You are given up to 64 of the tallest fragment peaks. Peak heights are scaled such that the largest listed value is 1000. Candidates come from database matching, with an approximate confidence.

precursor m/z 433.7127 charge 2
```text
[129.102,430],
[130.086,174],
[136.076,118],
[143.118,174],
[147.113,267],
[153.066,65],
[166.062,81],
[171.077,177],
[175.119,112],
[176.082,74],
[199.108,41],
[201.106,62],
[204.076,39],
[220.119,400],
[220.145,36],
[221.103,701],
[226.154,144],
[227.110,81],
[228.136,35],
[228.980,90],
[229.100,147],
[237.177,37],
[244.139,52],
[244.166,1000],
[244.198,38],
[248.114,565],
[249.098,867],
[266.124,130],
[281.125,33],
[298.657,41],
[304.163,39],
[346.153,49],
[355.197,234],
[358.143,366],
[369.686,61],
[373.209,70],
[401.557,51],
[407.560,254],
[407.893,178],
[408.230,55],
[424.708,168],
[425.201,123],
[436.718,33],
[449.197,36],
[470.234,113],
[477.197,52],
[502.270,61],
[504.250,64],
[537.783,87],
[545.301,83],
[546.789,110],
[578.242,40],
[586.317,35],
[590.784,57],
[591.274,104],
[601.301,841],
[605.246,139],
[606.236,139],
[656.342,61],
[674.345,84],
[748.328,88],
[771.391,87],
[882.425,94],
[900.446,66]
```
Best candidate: QHPMEPK
Reliability: high, 99%
Alternatives: none
PTMs: none
Chemical formula: C37H59N11O11S
Calculated monoisotopic mass: 865.4116 Da
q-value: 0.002
Measured neutral mass: 865.411 Da
Cleavage: one end was not made by the enzyme
Order not fixed by the main ion series: none
Interpreted peaks: y1-H2O at 129.102, y1-NH3 at 130.086, y1 at 147.113, internal PM-CO at 201.106, y2-H2O at 226.154, internal PM at 229.100, y2 at 244.166, b2-H2O at 248.114, b2-NH3 at 249.098, b2 at 266.124, b3-NH3 at 346.153, y3-H2O at 355.197, internal PME at 358.143, y6²⁺ at 369.686, y3 at 373.209, precursor-H2O²⁺ at 424.708, precursor-NH3²⁺ at 425.201, b4-NH3 at 477.197, y4 at 504.250, y5 at 601.301, b5-H2O at 605.246, b5-NH3 at 606.236

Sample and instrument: Recorded for this sample: organism: Metallosphaera javensis; material: whole cells; treatment: none (host monoculture). Peptides were generated by digestion with trypsin. Instrument and fragmentation method: Orbitrap Exploris 480, HCD.